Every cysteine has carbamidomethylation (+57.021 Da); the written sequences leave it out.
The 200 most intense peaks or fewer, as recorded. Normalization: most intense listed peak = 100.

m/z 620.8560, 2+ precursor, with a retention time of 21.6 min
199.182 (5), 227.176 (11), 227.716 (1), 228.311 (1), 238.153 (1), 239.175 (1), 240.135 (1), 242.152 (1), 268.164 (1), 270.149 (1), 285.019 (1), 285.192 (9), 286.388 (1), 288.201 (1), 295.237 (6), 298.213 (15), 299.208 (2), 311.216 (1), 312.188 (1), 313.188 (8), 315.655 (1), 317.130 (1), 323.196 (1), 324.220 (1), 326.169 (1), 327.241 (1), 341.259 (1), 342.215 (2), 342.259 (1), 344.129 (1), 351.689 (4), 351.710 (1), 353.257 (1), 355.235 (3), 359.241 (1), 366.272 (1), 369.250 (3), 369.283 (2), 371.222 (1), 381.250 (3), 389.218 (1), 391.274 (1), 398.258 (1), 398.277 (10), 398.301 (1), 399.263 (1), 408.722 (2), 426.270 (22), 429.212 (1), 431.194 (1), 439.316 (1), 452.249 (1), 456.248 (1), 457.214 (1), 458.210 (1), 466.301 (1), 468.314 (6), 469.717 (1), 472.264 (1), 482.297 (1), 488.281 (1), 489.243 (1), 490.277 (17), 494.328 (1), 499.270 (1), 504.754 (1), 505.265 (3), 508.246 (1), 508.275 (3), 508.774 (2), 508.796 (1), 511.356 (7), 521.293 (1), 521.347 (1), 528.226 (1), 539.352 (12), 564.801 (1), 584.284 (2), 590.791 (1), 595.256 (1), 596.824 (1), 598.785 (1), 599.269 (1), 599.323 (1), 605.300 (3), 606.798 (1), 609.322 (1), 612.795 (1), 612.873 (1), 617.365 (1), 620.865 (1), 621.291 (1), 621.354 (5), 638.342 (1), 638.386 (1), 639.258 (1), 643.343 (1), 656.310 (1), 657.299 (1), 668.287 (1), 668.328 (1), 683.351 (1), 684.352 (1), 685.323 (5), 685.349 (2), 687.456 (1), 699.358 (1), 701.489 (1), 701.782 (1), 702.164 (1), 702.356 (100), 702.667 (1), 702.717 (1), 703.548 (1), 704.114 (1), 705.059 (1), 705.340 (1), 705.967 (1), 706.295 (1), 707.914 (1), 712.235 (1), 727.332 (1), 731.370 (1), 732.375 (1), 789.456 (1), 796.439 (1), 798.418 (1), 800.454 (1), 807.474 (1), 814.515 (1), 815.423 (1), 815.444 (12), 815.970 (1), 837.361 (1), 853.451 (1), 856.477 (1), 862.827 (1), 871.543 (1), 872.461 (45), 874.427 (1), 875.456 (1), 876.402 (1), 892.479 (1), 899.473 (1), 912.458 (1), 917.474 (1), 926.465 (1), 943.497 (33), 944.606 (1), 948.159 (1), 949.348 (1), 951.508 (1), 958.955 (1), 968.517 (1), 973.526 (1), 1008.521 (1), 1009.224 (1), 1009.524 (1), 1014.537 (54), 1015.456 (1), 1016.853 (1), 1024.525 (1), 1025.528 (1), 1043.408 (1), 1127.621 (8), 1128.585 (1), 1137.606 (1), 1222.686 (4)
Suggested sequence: ILAAGLPDMLAR, 99%
Theoretical neutral mass: 1239.7009 Da | Backbone bonds with an ion: 9 of 11 | From protein: Metallophosphoesterase (Amuc_1856, B2UN59) | Neutral mass: 1239.697 Da | Order not fixed by the main ion series: L10-R12
Fragment ions: 359.241 -> y3, 490.277 -> y4, 605.300 -> y5, 702.356 -> y6, 351.689 -> y6^2, 815.444 -> y7, 872.461 -> y8, 943.497 -> y9, 1014.537 -> y10, 1127.621 -> y11, 227.176 -> b2, 298.213 -> b3, 369.250 -> b4, 426.270 -> b5, 539.352 -> b6, 342.215 -> y3-NH3, 685.323 -> y6-NH3, 798.418 -> y7-NH3, 926.465 -> y9-NH3, 499.270 -> y10-NH3^2, 521.347 -> b6-H2O, 199.182 -> a2, 398.277 -> a5, 511.356 -> a6, 242.152 -> internal-AGL, 268.164 -> internal-GLP, 313.188 -> internal-LAAG, 326.169 -> internal-LPD, 344.129 -> internal-PDM, 431.194 -> internal-DMLA

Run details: The sample was sourced from Akkermansia muciniphila ATCC BAA-835. Experimental condition: strain: ATCC BAA-835; treatment: monoculture; medium: BHI base medium; material: cell pellet; time: 24 h. Proteins were subjected to digestion with trypsin. The data come from timsTOF Pro.